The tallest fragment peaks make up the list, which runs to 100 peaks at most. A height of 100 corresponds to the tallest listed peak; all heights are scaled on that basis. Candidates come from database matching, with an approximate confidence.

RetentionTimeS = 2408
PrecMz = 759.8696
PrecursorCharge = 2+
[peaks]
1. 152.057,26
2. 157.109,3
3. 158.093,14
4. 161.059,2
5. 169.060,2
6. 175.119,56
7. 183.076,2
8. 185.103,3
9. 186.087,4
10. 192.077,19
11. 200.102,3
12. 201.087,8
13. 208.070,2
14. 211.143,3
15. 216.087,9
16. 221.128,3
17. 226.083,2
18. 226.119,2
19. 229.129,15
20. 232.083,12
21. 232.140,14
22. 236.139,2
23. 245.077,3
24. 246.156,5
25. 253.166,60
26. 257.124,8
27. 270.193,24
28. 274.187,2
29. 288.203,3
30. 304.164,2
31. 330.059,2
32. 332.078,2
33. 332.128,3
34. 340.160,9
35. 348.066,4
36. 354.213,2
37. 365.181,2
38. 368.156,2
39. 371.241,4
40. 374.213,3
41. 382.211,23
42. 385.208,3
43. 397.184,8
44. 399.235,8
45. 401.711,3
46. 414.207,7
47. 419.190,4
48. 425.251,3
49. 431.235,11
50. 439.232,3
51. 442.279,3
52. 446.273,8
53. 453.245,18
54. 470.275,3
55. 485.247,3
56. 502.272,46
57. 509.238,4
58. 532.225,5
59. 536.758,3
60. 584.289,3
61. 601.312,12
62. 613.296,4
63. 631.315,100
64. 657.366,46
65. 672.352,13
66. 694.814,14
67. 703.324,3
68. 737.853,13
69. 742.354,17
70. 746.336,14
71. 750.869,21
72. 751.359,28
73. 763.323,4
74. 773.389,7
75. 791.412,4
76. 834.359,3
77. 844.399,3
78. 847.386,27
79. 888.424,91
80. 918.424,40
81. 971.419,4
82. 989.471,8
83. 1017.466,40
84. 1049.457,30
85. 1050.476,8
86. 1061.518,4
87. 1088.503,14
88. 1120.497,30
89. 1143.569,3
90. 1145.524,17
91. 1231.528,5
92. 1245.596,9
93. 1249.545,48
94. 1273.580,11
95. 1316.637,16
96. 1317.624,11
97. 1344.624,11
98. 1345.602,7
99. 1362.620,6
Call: LREAMATDEAGQAR
Estimated confidence: 0.99
Modifications: none; Formula: C60H103N21O23S; Calculated mass: 1517.7256 Da; Precursor mass error: -0.7 ppm; Explained intensity: 74%; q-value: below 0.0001; From protein: phosphoenolpyruvate--protein phosphotransferase (SPO3034, Q5LP18); Location: 16-29; Organism: Ruegeria pomeroyi; Residues the ladder does not order: none
Marked peaks: 631.315 -> y6 | 888.424 -> b8 | 253.166 -> b2-NH3 | 175.119 -> y1 | 1249.545 -> y12 | 502.272 -> y5 | 918.424 -> y9 | 1017.466 -> b9 | 1120.497 -> y11 | 1049.457 -> y10 | 751.359 -> prec-NH3++ | 847.386 -> y8 | 270.193 -> b2 | 382.211 -> b3-NH3 | 750.869 -> prec-H2O++ | 453.245 -> b4-NH3 | 1145.524 -> b11 | 229.129 -> y2-NH3 | 694.814 -> y13-NH3++ | 158.093 -> y1-NH3 | 746.336 -> y7 | 1088.503 -> b10 | 672.352 -> b6 | 601.312 -> b5 | 1344.624 -> b13 | 1273.580 -> b12 | 431.235 -> y4 | 201.087 -> int EA | 399.235 -> b3 | 989.471 -> a9 | 257.124 -> int AGQ | 773.389 -> b7 | 414.207 -> y4-NH3 | 246.156 -> y2 | 1231.528 -> y12-H2O | 371.241 -> a3 | 509.238 -> b9++ | 186.087 -> int GQ | 200.102 -> int QA | 470.275 -> b4 | 442.279 -> a4 | 703.324 -> y13++ | 157.109 -> y1-H2O | 584.289 -> b5-NH3 | 374.213 -> y3 | 332.128 -> int EAM | 245.077 -> int DE | 485.247 -> y5-NH3 | 183.076 -> int EA-H2O

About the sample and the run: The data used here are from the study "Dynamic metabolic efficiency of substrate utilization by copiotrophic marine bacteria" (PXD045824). Species listed for the study: Alteromonas macleodii and Ruegeria pomeroyi DSS-3. Recorded for this sample: strain: DSS-3; material: cells; medium: glucose + acetate. Proteolytic enzyme: trypsin. MS instrument: Orbitrap Fusion.